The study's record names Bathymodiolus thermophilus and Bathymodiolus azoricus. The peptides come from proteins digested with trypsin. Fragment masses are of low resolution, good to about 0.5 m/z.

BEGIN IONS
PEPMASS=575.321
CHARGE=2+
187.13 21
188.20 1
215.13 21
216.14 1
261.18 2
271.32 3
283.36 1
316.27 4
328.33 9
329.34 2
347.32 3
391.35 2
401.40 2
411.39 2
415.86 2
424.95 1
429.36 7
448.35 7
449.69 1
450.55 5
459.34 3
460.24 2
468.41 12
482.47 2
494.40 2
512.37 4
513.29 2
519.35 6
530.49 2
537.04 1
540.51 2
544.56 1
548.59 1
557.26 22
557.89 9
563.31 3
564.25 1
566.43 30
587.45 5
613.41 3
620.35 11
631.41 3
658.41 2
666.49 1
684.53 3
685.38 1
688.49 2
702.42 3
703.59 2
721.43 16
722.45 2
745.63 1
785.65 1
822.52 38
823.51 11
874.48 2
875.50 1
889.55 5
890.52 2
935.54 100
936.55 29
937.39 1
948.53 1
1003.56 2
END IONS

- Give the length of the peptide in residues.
  Residue count: 11.

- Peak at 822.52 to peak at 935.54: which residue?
  A difference of 113.02 is observed; it matches leucine or isoleucine (L/I), residue mass 113.08.

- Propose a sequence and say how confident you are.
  {"TIITTTATAEK": "almost certain, 99%"}

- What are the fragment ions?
  347.32 y3; 448.35 y4; 519.35 y5; 620.35 y6; 721.43 y7; 822.52 y8; 935.54 y9; 468.41 y9++; 215.13 b2; 328.33 b3; 429.36 b4; 631.41 b6; 702.42 b7; 874.48 b9; 459.34 y9-H2O++; 512.37 b5-H2O; 613.41 b6-H2O; 684.53 b7-H2O; 187.13 a2; 401.40 a4; 566.43 parent-H2O++; 685.38 b7-H2O isotope; 703.59 b7 isotope; 722.45 y7 isotope; 823.51 y8 isotope; 875.50 b9 isotope; 936.55 y9 isotope

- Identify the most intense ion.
  At m/z 935.54: y9, corresponding to the last 9 residues (ITTTATAEK), charge 1+.

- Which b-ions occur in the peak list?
  b2, b3, b4, b6, b7 and b9.

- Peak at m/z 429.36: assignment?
  m/z 429.36 is b4: the first 4 residues (TIIT), charge 1+.

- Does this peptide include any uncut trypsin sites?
  No, none.